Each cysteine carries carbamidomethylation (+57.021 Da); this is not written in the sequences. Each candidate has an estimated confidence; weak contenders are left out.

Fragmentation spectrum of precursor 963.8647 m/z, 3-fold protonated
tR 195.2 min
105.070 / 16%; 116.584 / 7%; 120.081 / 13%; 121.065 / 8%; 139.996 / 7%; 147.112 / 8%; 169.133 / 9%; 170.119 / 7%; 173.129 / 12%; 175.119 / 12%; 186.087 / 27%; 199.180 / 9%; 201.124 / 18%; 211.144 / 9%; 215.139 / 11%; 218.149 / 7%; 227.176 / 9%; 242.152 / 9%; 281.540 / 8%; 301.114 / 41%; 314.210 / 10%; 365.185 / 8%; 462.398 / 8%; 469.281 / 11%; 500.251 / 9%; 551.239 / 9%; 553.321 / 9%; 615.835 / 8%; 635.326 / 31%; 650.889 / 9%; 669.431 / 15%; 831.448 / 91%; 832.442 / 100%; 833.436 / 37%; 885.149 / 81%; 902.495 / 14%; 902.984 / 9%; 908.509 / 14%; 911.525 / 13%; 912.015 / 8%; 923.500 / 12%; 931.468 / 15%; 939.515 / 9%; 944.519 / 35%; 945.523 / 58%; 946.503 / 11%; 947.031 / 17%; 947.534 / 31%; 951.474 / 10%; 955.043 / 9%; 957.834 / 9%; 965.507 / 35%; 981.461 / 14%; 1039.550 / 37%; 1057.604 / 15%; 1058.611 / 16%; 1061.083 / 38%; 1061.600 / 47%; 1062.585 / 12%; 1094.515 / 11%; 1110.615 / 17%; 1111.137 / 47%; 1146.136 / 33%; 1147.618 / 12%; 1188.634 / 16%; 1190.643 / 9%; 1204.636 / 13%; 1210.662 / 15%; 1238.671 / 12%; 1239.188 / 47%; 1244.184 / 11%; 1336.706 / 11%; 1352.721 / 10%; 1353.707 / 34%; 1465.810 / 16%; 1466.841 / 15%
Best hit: GQDLGQAVLDAGHSVSTLEKTLPQLLAK (90%)
Mods: none | Calculated mass: 2888.5607 Da | Share of listed intensity explained: 23% | Measured neutral mass: 2888.572 Da | Order not shown by the fragments: G1-Q2, G5-Q6, L9-D10, G12-L22, P23-L26
Explained peaks: 301.114: b3 | 1061.083: y20^2 | 1146.136: y22^2 | 947.534: y18^2 isotope | 186.087: b2 | 201.124: y2-NH3 | 1110.615: y21^2 | 947.031: y18^2 | 669.431: y6 | 931.468: b19-NH3^2 | 902.495: y17-H2O^2 | 911.525: y17^2 | 1238.671: y24^2 | 1336.706: b26^2 | 314.210: y3-NH3 | 1352.721: y26^2 | 957.834: p-H2O^3 | 147.112: y1 | 218.149: y2

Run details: Biological source: Homo sapiens. Sample conditions: material: FFPE prostate tissue; extract: whole cell protein extract; method: super-SILAC spike-in, SAX fractionation, Q Exactive. Proteins were digested with trypsin. Fragmentation: HCD.